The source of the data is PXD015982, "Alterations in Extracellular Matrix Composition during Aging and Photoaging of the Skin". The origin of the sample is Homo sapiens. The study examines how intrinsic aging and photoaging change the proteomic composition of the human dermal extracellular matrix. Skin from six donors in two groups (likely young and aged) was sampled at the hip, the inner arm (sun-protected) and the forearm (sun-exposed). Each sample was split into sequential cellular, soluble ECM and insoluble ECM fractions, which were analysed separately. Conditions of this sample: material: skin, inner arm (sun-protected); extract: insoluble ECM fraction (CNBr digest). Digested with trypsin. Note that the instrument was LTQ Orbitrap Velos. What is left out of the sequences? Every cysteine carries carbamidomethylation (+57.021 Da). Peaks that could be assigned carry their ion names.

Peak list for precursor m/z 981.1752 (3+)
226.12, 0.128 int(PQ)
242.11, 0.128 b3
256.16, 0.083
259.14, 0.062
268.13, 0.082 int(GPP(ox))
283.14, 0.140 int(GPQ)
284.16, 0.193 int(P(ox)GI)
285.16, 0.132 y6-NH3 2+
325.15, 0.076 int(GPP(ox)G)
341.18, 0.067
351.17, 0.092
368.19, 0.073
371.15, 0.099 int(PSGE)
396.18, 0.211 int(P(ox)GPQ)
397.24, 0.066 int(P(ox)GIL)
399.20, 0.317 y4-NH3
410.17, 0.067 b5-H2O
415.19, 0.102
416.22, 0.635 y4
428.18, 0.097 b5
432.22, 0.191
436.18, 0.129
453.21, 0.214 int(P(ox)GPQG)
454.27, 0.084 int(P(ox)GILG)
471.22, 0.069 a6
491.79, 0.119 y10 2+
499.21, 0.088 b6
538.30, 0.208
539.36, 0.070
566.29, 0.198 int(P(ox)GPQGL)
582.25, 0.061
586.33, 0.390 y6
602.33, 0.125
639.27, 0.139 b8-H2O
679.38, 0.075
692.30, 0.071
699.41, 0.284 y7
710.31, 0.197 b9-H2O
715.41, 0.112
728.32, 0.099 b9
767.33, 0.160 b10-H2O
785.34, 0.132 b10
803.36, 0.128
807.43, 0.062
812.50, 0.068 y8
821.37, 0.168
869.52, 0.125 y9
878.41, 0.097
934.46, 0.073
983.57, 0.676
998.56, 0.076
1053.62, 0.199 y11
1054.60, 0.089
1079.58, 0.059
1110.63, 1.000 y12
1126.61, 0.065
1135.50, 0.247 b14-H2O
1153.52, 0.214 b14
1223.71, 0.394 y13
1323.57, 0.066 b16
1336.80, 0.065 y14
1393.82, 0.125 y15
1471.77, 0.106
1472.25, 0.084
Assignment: GPSGEAGTAGPP(ox)GTP(ox)GPQGLLGAP(ox)GILGLPGSR
Confidence: 65%
Precursor neutral mass: 2940.504 Da